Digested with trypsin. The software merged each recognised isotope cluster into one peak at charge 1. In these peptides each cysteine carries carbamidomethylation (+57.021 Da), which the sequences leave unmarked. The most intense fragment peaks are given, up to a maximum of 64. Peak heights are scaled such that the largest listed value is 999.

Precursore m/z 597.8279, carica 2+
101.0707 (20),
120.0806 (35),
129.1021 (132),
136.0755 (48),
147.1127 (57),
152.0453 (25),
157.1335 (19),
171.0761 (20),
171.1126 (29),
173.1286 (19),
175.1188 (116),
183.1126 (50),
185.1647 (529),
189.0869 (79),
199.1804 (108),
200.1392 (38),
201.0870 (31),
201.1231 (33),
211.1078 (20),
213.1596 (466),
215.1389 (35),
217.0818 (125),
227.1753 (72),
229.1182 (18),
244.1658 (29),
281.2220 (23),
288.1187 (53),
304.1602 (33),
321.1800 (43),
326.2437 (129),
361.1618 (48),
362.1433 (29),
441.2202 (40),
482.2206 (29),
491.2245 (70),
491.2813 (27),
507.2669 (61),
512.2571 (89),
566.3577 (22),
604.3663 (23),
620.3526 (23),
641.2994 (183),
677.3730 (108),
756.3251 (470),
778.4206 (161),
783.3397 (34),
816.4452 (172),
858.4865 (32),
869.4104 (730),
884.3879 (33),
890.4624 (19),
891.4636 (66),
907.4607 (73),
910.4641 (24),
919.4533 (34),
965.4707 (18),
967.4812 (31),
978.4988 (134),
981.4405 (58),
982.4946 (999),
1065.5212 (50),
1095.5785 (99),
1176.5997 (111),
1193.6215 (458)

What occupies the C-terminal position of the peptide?
R, arginine.

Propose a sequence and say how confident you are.
VIILDEAHER 99%

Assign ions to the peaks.
982.4946 is y8 | 869.4104 is y7 | 185.1647 is a2 | 756.3251 is y6 | 213.1596 is b2 | 641.2994 is y5 | 326.2437 is b3 | 175.1188 is y1 | 199.1804 is int. II-28 | 1095.5785 is y9 | 512.2571 is y4 | 227.1753 is int. II | 441.2202 is y3 | 304.1602 is y2 | 201.1231 is int. LD-28 | 201.0870 is int. EA | 965.4707 is y8-17 | 229.1182 is int. LD

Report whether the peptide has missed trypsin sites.
Zero.

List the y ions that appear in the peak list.
y1, y2, y3, y4, y5, y6, y7, y8 and y9.